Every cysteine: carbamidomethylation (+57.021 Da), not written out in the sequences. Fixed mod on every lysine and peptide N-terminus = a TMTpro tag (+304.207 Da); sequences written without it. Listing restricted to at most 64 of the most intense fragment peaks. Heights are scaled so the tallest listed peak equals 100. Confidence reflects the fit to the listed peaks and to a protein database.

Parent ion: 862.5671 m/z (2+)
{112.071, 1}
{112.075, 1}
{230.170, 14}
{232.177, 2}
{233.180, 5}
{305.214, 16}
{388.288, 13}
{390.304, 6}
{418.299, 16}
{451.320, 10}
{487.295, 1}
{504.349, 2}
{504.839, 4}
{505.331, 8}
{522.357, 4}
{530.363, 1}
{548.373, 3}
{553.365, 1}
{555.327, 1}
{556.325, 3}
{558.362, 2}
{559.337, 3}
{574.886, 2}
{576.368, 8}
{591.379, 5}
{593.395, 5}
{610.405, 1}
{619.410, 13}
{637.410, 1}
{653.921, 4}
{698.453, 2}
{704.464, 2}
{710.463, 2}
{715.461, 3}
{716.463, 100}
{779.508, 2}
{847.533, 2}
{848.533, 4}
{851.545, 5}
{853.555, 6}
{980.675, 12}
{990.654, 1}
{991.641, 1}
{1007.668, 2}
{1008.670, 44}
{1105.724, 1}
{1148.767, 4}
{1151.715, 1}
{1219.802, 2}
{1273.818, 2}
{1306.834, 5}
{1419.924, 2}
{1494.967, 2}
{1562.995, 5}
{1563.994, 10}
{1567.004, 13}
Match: LSAKPPAK
Reliability: 0.99
PTMs: only the fixed ones; Chemical formula: C61[13C]21H141N13[15N]6O19; Intensity explained: 73%; Backbone bonds with an ion: 7 of 7; From protein: Non-histone chromosomal protein HMG-14 (HMGN1, P05114); Protein positions: 24-31; Residues whose order the peaks leave open: none
Ion assignments:
{112.071, 1} ?
{112.075, 1} ?
{230.170, 14} ?
{232.177, 2} ?
{233.180, 5} ?
{305.214, 16} tag ion
{388.288, 13} ?
{390.304, 6} a1+
{418.299, 16} b1+
{451.320, 10} y1+
{487.295, 1} ?
{504.349, 2} y2-H2O+
{504.839, 4} b4++
{505.331, 8} b2+
{522.357, 4} y2+
{530.363, 1} internal-KP
{548.373, 3} a3+
{553.365, 1} b5++
{555.327, 1} ?
{556.325, 3} ?
{558.362, 2} b3-H2O+
{559.337, 3} ?
{574.886, 2} y5++
{576.368, 8} b3+
{591.379, 5} internal-SAK
{593.395, 5} ?
{610.405, 1} y6++
{619.410, 13} y3+
{637.410, 1} b7++
{653.921, 4} y7++
{698.453, 2} y4-H2O+
{704.464, 2} ?
{710.463, 2} ?
{715.461, 3} ?
{716.463, 100} y4+
{779.508, 2} ?
{847.533, 2} ?
{848.533, 4} ?
{851.545, 5} ?
{853.555, 6} p-H2O++
{980.675, 12} a4+
{990.654, 1} b4-H2O+
{991.641, 1} b4-NH3+
{1007.668, 2} ?
{1008.670, 44} b4+
{1105.724, 1} b5+
{1148.767, 4} y5+
{1151.715, 1} ?
{1219.802, 2} y6+
{1273.818, 2} b7+
{1306.834, 5} y7+
{1419.924, 2} ?
{1494.967, 2} ?
{1562.995, 5} ?
{1563.994, 10} ?
{1567.004, 13} ?

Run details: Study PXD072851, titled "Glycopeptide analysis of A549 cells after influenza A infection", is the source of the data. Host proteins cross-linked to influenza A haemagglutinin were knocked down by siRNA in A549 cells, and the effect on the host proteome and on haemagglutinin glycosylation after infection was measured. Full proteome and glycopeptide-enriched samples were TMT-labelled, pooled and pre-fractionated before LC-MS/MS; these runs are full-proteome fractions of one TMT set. The sample: organism: Homo sapiens; influenza A virus; strain: A549; material: cells; fraction: F14. Digestion enzyme: trypsin. Ions fragmented via HCD.